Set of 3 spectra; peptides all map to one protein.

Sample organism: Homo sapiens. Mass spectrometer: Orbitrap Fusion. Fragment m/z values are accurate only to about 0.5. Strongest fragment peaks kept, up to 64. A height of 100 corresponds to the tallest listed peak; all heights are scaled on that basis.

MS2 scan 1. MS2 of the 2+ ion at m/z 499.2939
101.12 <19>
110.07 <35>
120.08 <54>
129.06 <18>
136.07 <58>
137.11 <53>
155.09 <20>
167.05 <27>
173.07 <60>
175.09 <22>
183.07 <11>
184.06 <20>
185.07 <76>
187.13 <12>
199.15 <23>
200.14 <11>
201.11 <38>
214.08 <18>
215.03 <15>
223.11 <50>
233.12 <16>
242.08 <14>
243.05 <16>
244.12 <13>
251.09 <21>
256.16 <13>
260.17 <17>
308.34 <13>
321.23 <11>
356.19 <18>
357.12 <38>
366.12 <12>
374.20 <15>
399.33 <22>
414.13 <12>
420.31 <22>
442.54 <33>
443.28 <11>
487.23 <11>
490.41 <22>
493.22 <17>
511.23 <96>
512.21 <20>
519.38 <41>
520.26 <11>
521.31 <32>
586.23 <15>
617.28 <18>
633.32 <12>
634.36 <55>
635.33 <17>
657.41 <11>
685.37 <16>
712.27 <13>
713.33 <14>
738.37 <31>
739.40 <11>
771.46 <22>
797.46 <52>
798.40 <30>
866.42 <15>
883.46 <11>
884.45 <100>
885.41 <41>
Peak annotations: 185.07 [y1], 321.23 [y2], 420.31 [y3], 519.38 [y4], 260.17 [y4++], 634.36 [y5], 797.46 [y6], 399.33 [y6++], 884.45 [y7], 201.11 [b2], 167.05 [y1-H2O], 866.42 [y7-H2O], 183.07 [b2-H2O], 173.07 [a2], 490.41 [precursor-H2O++], 136.07 [Imm-Y], 520.26 [y4 iso1], 635.33 [y5 iso1], 798.40 [y6 iso1], 885.41 [y7 iso1]
Peptide matches:
1. ISYDVVK(+8.01)R(+10.01) | 99%

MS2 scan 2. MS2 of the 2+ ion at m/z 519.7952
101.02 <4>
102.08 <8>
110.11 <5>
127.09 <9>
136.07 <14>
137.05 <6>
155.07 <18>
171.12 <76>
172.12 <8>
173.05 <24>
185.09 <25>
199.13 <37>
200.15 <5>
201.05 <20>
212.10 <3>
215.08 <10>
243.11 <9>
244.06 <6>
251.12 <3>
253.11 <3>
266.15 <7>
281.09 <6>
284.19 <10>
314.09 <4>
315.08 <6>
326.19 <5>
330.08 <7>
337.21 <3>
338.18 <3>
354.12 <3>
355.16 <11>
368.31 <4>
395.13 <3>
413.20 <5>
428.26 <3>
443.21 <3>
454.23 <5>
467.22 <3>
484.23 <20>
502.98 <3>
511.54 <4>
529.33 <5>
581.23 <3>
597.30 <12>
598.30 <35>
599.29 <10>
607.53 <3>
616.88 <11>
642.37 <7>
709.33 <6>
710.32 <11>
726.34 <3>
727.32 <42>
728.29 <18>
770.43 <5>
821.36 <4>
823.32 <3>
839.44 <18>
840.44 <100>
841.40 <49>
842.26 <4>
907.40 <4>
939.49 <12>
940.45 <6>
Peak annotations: 185.09 [y1], 355.16 [y3], 484.23 [y4], 243.11 [y4++], 598.30 [y5], 727.32 [y6], 840.44 [y7], 939.49 [y8], 199.13 [b2], 266.15 [y2-H2O], 337.21 [y3-H2O], 338.18 [y3-NH3], 467.22 [y4-NH3], 581.23 [y5-NH3], 709.33 [y6-H2O], 710.32 [y6-NH3], 823.32 [y7-NH3], 171.12 [a2], 413.20 [a4], 284.19 [y2 or a3], 599.29 [y5 iso1], 728.29 [y6 iso1], 841.40 [y7 iso1], 940.45 [y8 iso1]
Peptide matches:
1. VVLENEAVR(+10.01) | 99%

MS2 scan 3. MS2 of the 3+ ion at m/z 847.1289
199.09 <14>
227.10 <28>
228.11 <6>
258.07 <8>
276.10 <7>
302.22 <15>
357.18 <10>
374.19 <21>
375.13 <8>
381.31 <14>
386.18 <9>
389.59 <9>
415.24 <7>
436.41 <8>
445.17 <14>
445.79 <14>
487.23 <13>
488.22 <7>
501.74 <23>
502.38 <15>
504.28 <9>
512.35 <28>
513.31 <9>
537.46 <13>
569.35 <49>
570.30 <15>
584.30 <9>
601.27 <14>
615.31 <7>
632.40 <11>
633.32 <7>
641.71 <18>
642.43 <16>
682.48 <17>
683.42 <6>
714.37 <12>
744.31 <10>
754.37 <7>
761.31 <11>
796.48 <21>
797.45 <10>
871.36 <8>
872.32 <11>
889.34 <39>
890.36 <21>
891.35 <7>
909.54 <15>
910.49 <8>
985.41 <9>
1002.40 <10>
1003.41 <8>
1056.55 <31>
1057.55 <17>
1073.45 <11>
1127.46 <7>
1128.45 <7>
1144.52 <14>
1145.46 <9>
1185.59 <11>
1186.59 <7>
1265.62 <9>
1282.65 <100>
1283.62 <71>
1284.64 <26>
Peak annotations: 302.22 [y2], 415.24 [y3], 512.35 [y4], 569.35 [y5], 682.48 [y6], 796.48 [y7], 909.54 [y8], 1056.55 [y9], 1185.59 [y10], 1282.65 [y11], 641.71 [y11++], 357.18 [b3], 504.28 [b4], 632.40 [b5], 761.31 [b6], 381.31 [b6++], 889.34 [b7], 1002.40 [b8], 1073.45 [b9], 1144.52 [b10], 227.10 [b2-NH3], 487.23 [b4-NH3], 615.31 [b5-NH3], 744.31 [b6-NH3], 871.36 [b7-H2O], 985.41 [b8-NH3], 1127.46 [b10-NH3], 872.32 [b7-NH3 or b15++], 513.31 [y4 iso1], 570.30 [y5 iso1], 683.42 [y6 iso1], 797.45 [y7 iso1], 890.36 [b7 iso1], 910.49 [y8 iso1], 1003.41 [b8 iso1], 1057.55 [y9 iso1], 1145.46 [b10 iso1], 1186.59 [y10 iso1], 1283.62 [y11 iso1]
Peptide matches:
1. QDIFQEQLAAIPEFLNIGPLFK(+8.01) | 99%

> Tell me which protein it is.
Coatomer subunit gamma-2 (COPG2, Q9UBF2).

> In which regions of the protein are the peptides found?
ISYDVVKR (169-176), VVLENEAVR (480-488), QDIFQEQLAAIPEFLNIGPLFK (608-629).

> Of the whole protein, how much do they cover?
The sequence coverage is 39 of 871 residues, equal to 4%.